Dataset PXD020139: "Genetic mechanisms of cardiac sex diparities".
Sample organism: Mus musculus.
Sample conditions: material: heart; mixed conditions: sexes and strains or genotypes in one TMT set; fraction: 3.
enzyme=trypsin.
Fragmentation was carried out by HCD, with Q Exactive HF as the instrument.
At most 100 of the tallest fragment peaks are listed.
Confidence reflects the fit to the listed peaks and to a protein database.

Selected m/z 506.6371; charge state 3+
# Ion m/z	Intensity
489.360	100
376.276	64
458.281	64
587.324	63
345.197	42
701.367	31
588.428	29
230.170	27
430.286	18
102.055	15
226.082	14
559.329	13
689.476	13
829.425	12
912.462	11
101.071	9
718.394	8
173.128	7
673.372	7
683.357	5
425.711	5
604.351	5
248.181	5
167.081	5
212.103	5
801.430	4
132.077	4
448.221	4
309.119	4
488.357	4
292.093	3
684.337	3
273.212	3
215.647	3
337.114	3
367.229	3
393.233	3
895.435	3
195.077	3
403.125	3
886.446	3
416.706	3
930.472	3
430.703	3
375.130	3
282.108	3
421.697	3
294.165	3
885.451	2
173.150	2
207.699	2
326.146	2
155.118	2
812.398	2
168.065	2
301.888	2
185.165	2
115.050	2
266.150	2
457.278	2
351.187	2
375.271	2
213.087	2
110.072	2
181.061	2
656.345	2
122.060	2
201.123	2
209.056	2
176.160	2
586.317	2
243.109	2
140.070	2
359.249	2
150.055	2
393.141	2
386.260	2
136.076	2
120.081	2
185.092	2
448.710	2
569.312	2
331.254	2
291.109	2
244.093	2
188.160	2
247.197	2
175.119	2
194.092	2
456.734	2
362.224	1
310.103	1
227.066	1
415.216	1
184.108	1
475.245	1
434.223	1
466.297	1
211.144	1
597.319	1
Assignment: [+229.1629]-DIENQTVLK[+229.1629]
ID confidence: confident, 99%
Error: +1.9 ppm | Backbone bonds with an ion: 8 of 8 | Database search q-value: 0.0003 | From protein: Titin (Ttn, A2ASS6) | Position in protein: 9549-9557 | Taxon: Mus musculus | Order taken from the database: none
Annotation:
| m/z | ion |
|---|---|
| 101.071 | immonium Q |
| 102.055 | immonium E |
| 173.128 | int TV-CO |
| 201.123 | int TV |
| 226.082 | int EN-H2O |
| 230.170 | intact tag |
| 243.109 | int NQ |
| 244.093 | int EN |
| 345.197 | b1 |
| 359.249 | y1-NH3 |
| 376.276 | y1 |
| 430.286 | a2 |
| 458.281 | b2 |
| 466.297 | y6 2+ |
| 489.360 | y2 |
| 559.329 | a3 |
| 569.312 | b3-H2O |
| 587.324 | b3 |
| 588.428 | y3 |
| 673.372 | a4 |
| 683.357 | b4-H2O |
| 684.337 | b4-NH3 |
| 689.476 | y4 |
| 701.367 | b4 |
| 801.430 | a5 |
| 812.398 | b5-NH3 |
| 829.425 | b5 |
| 912.462 | b6-H2O |
| 930.472 | b6 |